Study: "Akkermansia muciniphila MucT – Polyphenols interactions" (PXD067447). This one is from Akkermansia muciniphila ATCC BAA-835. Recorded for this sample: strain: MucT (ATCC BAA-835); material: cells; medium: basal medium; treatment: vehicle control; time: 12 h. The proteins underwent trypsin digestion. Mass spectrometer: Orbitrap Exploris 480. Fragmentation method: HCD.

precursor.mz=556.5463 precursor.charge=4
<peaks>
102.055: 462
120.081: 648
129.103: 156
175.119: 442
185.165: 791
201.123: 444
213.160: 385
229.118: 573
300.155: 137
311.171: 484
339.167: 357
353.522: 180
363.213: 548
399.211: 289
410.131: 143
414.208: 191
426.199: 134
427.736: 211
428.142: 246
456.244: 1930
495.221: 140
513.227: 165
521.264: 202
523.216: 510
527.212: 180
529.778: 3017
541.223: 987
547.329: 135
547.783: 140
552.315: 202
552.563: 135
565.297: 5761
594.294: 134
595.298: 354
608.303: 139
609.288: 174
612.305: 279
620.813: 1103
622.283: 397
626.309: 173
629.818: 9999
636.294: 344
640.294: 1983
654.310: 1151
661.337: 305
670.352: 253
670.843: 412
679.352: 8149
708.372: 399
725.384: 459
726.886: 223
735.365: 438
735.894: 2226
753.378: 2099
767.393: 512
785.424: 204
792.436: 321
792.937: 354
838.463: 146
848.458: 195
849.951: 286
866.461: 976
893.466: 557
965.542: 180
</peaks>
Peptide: VLN[Ammonia-loss]GASDLLVEAFGEIGRHSR
Conf.: 0.70
Not ruled out: none in contention
Observed mass: 2222.156 Da
Identified fragments: y1 175.119; y3 399.211; y6++ 363.213; y7++ 427.736; y8++ 456.244; y9++ 529.778; y9+++ 353.522; y10++ 565.297; y11++ 629.818; y12++ 679.352; y13++ 735.894; y14++ 792.436; y15++ 849.951; y16++ 893.466; b2 213.160; b7 640.294; b8 753.378; b9 866.461; y9-NH3++ 521.264; y11-H2O++ 620.813; y12-H2O++ 670.352; y12-NH3++ 670.843; y13-H2O++ 726.886; b7-H2O 622.283; b8-H2O 735.365; b9-H2O 848.458; a2 185.165; a8 725.384; a9 838.463; internal-DL-CO 201.123; internal-DL 229.118; internal-VEA 300.155; internal-LN[Ammonia-loss]GA 339.167; immonium E 102.055; immonium F 120.081; y14++ isotope 792.937